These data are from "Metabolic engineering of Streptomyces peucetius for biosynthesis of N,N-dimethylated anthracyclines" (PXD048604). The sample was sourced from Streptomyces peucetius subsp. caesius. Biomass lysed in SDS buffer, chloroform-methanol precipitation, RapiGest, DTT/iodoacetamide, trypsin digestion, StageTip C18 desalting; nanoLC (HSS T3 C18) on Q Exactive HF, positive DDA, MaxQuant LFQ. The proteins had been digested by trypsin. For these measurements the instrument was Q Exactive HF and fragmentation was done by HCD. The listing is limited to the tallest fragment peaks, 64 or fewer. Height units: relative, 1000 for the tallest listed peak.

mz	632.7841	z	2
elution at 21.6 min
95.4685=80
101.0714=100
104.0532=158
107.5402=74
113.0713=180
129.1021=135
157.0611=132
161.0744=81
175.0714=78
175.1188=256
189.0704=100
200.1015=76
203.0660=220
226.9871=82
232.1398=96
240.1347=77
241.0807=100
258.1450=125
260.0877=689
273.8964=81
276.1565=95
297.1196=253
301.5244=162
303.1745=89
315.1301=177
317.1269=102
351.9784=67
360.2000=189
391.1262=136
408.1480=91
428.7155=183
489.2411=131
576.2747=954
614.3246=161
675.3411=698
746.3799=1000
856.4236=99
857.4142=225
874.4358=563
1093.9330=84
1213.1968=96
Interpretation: SDGMQAVSEQGR
Match confidence: 0.99
Mods: none
Calculated monoisotopic mass: 1263.5514 Da
Cleavages seen: 10 of 11
Taxon: Streptomyces peucetius
Order not fixed by the main ion series: S1-D2
Peak labels: 101.0714 (immonium Q); 104.0532 (immonium M); 161.0744 (internal GM-28); 175.0714 (a2); 175.1188 (y1); 189.0704 (internal GM); 200.1015 (internal QA); 203.0660 (b2); 232.1398 (y2); 240.1347 (internal AVS-18); 258.1450 (internal AVS); 260.0877 (b3); 297.1196 (internal EQG-18); 315.1301 (internal EQG); 317.1269 (internal GMQ); 360.2000 (y3); 391.1262 (b4); 428.7155 (y8-18^2+); 489.2411 (y4); 576.2747 (y5); 675.3411 (y6); 746.3799 (y7); 856.4236 (y8-18); 857.4142 (y8-17); 874.4358 (y8)